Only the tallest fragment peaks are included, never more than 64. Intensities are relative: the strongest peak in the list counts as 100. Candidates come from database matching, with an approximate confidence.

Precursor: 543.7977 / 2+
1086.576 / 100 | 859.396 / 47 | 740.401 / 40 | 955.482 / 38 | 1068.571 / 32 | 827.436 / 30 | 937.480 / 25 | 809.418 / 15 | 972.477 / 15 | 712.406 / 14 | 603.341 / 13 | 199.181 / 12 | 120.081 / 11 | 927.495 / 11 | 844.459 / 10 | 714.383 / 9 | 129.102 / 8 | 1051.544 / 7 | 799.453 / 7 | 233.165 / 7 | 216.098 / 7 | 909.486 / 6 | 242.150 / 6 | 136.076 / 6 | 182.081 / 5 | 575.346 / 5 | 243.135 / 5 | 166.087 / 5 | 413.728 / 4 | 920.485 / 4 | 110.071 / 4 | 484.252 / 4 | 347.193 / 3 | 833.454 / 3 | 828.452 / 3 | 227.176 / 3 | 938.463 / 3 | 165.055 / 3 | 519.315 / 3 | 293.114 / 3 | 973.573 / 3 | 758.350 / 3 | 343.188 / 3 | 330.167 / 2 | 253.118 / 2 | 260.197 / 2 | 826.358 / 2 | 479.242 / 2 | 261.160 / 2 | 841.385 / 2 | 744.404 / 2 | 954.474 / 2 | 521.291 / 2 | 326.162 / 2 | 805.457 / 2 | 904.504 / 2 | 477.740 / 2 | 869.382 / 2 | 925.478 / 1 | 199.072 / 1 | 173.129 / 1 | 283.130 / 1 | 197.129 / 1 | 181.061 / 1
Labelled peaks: 110.07 -> Imm-H, 120.08 -> Imm-F, 242.15 -> y2-H2O, 243.14 -> y2-NH3, 326.16 -> b2-NH3, 330.17 -> y3-NH3, 343.19 -> b2, 347.19 -> y3, 484.25 -> y4, 575.35 -> a4, 603.34 -> b4, 712.41 -> a5, 740.40 -> b5, 744.40 -> y6, 809.42 -> b6-H2O, 827.44 -> b6, 927.50 -> a7, 937.48 -> b7-H2O, 938.46 -> b7-NH3, 955.48 -> b7
Match: WRFIHSQL
Assignment confidence: 99%
Modified residues: none; Elemental formula: C52H75N15O11; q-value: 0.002; Protein: Translocating chain-associated membrane protein 2 (TRAM2, Q15035); Residues: 308-315; Neutral mass: 1085.581 Da
Probable co-eluting peptide: ILTERGYSF/2 at m/z 543.29, with 166.09 -> y1, 227.18 -> b2, 253.12 -> y2, 758.35 -> y6, 833.45 -> b7, 859.40 -> y7, 920.49 -> b8, 972.48 -> y8

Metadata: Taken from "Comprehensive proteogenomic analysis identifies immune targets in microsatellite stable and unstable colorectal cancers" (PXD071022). Derived from Homo sapiens. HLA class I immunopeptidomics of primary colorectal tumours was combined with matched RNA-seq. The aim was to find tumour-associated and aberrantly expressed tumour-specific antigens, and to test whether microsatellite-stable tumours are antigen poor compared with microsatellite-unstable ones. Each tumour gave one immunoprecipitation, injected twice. Conditions of this sample: material: primary tumor tissue (colon); clinical group: colorectal adenocarcinoma; extract: HLA class I peptides (W6/32 immunoprecipitation). Protease: none. Instrument: Orbitrap Ascend.